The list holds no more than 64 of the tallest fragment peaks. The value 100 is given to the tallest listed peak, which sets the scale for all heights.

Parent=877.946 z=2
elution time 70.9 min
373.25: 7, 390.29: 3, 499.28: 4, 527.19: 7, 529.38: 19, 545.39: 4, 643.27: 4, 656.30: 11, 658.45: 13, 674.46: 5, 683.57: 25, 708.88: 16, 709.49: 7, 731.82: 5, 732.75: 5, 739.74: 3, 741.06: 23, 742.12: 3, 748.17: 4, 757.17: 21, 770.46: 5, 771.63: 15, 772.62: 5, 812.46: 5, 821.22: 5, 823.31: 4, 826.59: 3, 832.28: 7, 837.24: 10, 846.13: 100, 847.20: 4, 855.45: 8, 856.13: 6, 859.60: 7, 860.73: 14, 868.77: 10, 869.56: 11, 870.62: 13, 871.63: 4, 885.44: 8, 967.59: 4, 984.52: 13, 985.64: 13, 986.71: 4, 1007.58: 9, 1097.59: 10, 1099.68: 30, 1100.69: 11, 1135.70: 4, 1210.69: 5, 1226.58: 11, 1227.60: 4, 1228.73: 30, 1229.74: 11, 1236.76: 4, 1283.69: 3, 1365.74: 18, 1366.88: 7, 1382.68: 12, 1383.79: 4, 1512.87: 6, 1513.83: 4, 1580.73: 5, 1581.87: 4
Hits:
1. [Carbamidomethyl]-GQFHENDVIEGVVVR (prob. 0.85)
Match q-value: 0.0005 | Species: Staphylococcus aureus | Measured neutral mass: 1753.877 Da | Order not fixed by the main ion series: none
Peak identities:
390.29 b3
499.28 a4
527.19 b4
529.38 y5
656.30 b5
658.45 y6
674.46 y12-H2O²⁺
683.57 y12²⁺
757.17 y13²⁺
770.46 b6
771.63 y7
772.62 y7 isotope
821.22 y14²⁺
868.77 precursor-H2O²⁺
870.62 y8
871.63 y8 isotope
885.44 b7
984.52 b8
985.64 y9
986.71 y9 isotope
1097.59 b9
1099.68 y10
1100.69 y10 isotope
1210.69 y11-H2O
1226.58 b10
1227.60 b10 isotope
1228.73 y11
1229.74 y11 isotope
1283.69 b11
1365.74 y12
1366.88 y12 isotope
1382.68 b12
1383.79 b12 isotope
1512.87 y13
1513.83 y13 isotope
1580.73 b14
1581.87 b14 isotope

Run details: Origin (species): Staphylococcus aureus subsp. aureus str. Newman. Conditions of this sample: strain: Newman; material: cells; medium: chemically defined medium without methionine; treatment: methionine addition after methionine deprivation; dose: 10 mM methionine; time: 60 min after methionine addition; method: Orbitrap Elite, label-free. The digestion used trypsin. Fragmentation was done with CID. Fragments were measured at unit resolution, so match them within 0.5 m/z.